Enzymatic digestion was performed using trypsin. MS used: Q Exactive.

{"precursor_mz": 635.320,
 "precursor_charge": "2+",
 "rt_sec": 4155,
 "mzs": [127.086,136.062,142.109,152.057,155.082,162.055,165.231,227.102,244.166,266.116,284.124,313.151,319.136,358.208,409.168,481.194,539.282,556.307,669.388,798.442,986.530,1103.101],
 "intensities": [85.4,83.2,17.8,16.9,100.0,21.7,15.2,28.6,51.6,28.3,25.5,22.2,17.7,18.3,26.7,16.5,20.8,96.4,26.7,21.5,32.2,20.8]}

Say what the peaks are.
244.17 y2 +PK; 358.21 y3 +N; 556.31 y5 +PT; 669.39 y6 +L; 798.44 y7 +E; 986.53 y9 +ST; 155.08 b2 +GP; 284.12 b3 +E; 539.28 y5-NH3; 266.12 b3-H2O; 127.09 a2; 227.10 int PE; 313.15 int PTN

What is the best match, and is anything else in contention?
GPESTELPTNPK (0.99)

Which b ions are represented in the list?
b2 and b3.

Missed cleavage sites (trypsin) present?
Missed sites: 0.

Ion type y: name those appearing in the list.
y2, y3, y5, y6, y7 and y9.

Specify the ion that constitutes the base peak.
What appears at m/z 155.082 is b2, namely the first 2 residues (GP), charge 1+.